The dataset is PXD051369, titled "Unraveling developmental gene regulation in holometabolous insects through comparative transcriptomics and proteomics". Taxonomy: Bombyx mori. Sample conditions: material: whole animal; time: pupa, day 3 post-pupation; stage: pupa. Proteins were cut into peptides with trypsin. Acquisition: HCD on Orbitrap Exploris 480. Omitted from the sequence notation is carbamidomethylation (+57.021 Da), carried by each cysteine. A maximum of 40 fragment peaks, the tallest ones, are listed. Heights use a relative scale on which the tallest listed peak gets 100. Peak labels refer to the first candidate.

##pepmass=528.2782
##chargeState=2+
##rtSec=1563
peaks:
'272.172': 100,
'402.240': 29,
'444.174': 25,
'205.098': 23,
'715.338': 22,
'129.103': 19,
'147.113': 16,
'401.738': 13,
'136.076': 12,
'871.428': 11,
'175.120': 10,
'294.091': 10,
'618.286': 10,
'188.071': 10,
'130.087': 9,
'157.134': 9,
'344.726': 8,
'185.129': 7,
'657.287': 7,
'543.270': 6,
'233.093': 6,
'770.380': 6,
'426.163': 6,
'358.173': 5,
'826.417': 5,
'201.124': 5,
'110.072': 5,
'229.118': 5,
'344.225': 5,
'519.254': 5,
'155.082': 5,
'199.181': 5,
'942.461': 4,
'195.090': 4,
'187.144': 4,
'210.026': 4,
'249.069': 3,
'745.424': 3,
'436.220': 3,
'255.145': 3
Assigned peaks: 147.113 [y1 +K], 770.380 [y7], 871.428 [y8 +T], 436.220 [y8++], 942.461 [y9 +A], 185.129 [b2 +LA], 129.103 [y1-H2O], 130.087 [y1-NH3], 157.134 [a2], 110.072 [imm. H]
Assignment: LATLNSHGDK, probability 0.99
Elemental formula: C44H74N14O16
Monoisotopic mass: 1054.5407 Da
Precursor mass error: +1.1 ppm
Backbone bonds with an ion: 4 of 9
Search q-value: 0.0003
Neutral mass: 1054.542 Da
Stretches of unproven order: L4-D9